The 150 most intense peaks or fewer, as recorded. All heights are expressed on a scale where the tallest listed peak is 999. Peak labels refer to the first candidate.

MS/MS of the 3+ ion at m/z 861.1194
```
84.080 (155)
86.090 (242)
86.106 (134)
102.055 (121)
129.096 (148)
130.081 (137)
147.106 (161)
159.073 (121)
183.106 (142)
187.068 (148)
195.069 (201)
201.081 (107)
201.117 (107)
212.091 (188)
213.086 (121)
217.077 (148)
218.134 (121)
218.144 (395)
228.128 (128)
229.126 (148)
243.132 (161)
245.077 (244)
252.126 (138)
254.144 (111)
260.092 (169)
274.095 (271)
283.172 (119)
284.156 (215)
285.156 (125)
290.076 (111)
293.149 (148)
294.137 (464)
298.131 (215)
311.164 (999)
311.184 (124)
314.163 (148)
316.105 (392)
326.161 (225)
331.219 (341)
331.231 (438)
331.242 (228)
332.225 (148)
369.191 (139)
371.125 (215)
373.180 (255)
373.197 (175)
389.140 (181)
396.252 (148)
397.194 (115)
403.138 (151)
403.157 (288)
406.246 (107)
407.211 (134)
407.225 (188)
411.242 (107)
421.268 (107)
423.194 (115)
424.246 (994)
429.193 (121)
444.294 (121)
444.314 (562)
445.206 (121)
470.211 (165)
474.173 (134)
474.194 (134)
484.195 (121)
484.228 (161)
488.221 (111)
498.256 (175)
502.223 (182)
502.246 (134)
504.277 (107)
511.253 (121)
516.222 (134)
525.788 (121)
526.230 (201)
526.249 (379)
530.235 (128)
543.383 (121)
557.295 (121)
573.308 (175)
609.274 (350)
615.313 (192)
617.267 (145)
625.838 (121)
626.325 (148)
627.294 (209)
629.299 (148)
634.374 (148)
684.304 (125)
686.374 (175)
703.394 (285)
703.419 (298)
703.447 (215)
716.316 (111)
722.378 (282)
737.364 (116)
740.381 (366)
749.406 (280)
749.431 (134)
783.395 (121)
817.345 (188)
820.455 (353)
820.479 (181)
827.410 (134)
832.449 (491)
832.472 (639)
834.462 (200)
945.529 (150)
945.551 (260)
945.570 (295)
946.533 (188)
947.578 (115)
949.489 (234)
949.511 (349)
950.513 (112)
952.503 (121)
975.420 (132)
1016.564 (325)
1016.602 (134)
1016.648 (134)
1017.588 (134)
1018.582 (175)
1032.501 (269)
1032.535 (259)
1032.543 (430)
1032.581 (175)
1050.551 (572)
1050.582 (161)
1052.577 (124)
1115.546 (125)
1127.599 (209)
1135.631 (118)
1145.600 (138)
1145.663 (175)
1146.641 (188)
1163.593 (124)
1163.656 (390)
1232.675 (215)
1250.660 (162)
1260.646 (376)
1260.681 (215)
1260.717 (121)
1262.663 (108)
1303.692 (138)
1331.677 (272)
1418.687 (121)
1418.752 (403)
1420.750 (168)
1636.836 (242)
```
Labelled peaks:
- 84.080: Imm-K-NH3
- 102.055: Imm-E
- 218.144: y(2)
- 283.172: a(3)
- 294.137: b(3)-NH3
- 311.164: b(3)
- 331.231: y(3)
- 406.246: b(4)-H2O
- 407.225: b(4)-NH3
- 424.246: b(4)
- 429.193: int(IDAE)
- 444.314: y(4)
- 474.194: int(ALEC(+57.02))
- 504.277: b(5)-NH3
- 526.249: int(PIDAE)
- 543.383: y(5)
- 573.308: y(10)++
- 627.294: int(PIDAET)
- 686.374: y(6)-NH3
- 703.419: y(6)
- 749.406: b(7)
- 820.455: b(8)
- 832.449: y(7)
- 945.551: y(8)
- 949.489: b(9)
- 1016.564: y(9)
- 1032.535: b(10)-H2O
- 1050.551: b(10)
- 1127.599: y(10)-H2O
- 1145.600: b(11)-H2O
- 1232.675: b(12)-H2O
- 1250.660: b(12)
- 1260.646: y(11)
- 1303.692: b(13)-H2O
- 1331.677: y(12)
- 1418.687: y(13)
- 1636.836: b(16)
ID: NPVLPIDAETLSADEALEC(+57.02)VLLAK
Probability: 0.99
Competing matches: none in contention
PTMs: carbamidomethylation on C19
Chemical formula: C113H189N27O39S
Theoretical neutral mass: 2580.3357 Da
Error: +0.3 ppm
Intensity explained: 35%
Backbone bonds with an ion: 18 of 23
Source protein: Biotin synthase (bioB, O25956)
Protein's organism: Helicobacter pylori
Observed mass: 2580.336 Da

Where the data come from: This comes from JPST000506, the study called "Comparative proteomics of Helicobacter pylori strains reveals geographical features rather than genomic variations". Sample details: organism: Helicobacter pylori. enzyme=trypsin.